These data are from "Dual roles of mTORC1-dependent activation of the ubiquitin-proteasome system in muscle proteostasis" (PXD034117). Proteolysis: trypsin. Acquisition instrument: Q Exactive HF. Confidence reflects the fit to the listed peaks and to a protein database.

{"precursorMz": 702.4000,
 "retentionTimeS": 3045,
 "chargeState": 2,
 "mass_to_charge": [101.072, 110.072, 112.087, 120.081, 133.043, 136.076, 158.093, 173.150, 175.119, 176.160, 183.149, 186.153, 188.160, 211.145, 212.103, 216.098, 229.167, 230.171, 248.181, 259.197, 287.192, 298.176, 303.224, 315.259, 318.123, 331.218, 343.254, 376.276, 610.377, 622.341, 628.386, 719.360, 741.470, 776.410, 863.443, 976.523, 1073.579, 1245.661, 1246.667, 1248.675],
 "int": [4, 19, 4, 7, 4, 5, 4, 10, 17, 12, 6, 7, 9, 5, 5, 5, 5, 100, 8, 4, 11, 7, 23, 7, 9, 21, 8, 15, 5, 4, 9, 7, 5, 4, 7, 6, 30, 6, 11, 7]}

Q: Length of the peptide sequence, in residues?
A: Peptide length = 10 residues.

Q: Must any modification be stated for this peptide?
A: Yes, specifically a TMT 6/10/11-plex tag on the N-terminus and carbamidomethylation on C9.

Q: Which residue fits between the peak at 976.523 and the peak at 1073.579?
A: The residue matching the gap of 97.056 is proline (P), residue mass 97.053.

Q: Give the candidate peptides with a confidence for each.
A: (tmt)-TPLSLSQLC(cam)R (99%)

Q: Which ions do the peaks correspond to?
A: 175.119 is y1 | 776.410 is y6 | 863.443 is y7 | 976.523 is y8 | 1073.579 is y9 | 331.218 is b1 | 628.386 is b4 | 741.470 is b5 | 158.093 is y1-NH3 | 318.123 is y2-NH3 | 610.377 is b4-H2O | 303.224 is a1 | 298.176 is PLS internal | 101.072 is immonium Q | 112.087 is immonium R-NH3 | 133.043 is immonium C(cam) | 230.171 is intact tag

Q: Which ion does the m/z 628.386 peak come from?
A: Ion: b4. m/z: 628.386. Corresponds to the first 4 residues (TPLS), charge 1+.

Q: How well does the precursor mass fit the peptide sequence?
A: That is an error of +3.5 ppm, since the calculated m/z is 702.3975.